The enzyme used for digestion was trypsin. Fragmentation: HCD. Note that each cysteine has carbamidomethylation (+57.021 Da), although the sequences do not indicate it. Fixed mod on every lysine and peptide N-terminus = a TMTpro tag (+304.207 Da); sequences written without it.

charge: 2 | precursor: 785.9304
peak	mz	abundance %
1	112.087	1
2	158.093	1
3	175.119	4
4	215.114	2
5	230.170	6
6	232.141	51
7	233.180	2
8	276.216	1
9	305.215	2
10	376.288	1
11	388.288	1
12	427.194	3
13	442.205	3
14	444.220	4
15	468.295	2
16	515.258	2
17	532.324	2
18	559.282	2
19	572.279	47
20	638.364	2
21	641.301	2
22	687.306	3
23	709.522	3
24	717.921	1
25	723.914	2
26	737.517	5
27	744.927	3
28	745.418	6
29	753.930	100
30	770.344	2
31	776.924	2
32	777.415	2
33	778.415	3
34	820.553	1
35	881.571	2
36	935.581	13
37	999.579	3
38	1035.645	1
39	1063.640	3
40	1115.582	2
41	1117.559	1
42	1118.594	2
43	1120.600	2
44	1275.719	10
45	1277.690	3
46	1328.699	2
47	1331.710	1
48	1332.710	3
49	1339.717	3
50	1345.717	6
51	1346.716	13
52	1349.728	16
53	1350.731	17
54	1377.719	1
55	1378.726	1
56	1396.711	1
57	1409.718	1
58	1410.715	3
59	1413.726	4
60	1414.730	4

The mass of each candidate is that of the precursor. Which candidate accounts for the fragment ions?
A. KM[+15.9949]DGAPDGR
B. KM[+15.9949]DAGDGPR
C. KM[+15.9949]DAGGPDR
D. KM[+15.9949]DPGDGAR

Option A.

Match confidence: 99%
Annotated peaks: 175.119 y1, 232.141 y2, 444.220 y4, 515.258 y5, 572.279 y6, 687.306 y7, 737.517 b1, 999.579 b3, 1339.717 b7, 158.093 y1-17, 215.114 y2-17, 427.194 y4-17, 770.344 y8-64, 820.553 b2-64, 935.581 b3-64, 1063.640 b5-64, 1275.719 b7-64, 1378.726 b8-18, 709.522 a1, 753.930 prec-64^2+, 776.924 prec-18^2+, 777.415 prec-17^2+, 112.087 imm R-17, 305.215 tag ion